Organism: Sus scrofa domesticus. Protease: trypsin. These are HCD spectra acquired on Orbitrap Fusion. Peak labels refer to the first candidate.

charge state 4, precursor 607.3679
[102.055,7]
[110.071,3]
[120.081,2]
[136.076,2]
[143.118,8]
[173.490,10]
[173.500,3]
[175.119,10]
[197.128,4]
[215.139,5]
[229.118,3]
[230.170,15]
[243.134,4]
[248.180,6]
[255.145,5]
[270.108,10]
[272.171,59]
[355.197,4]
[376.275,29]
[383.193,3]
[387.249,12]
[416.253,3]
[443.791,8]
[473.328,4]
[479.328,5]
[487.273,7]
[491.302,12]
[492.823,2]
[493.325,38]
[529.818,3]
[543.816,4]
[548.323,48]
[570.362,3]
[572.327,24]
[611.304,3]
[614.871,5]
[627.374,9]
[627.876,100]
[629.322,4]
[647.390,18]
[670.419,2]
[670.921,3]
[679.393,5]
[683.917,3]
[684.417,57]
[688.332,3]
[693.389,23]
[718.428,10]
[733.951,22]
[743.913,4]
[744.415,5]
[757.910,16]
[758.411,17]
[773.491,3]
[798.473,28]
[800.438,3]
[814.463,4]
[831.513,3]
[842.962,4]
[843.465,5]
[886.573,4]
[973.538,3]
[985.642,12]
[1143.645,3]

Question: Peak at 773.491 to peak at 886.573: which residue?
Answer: They sit 113.082 apart, and that matches leucine or isoleucine (L/I) (residue mass 113.084).

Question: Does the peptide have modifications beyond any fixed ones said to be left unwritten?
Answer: Yep: a TMT 6/10/11-plex tag on the N-terminus, a TMT 6/10/11-plex tag on K2 and a TMT 6/10/11-plex tag on K17.

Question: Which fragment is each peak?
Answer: [(376.275, "y1"), (491.302, "y2"), (548.323, "y3"), (647.390, "y4"), (718.428, "y5"), (831.513, "y6"), (773.491, "b3"), (387.249, "b3^2"), (886.573, "b4"), (443.791, "b4^2"), (985.642, "b5"), (493.325, "b5^2"), (570.362, "b7^2"), (627.876, "b8^2"), (684.417, "b9^2"), (733.951, "b10^2"), (798.473, "b11^2"), (197.128, "internal VP"), (215.139, "internal EI-28"), (229.118, "internal DI"), (243.134, "internal EI"), (270.108, "internal PGD"), (383.193, "internal PGDI"), (611.304, "internal PGDIVE"), (102.055, "immonium E"), (230.170, "tag ion")]

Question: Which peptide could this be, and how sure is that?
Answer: (+229.16)-AK(+229.16)DIVPGDIVEIAVGDK(+229.16) (confidence 99%)

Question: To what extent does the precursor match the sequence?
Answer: Since the calculated m/z is 607.3673, the error works out to +1.0 ppm.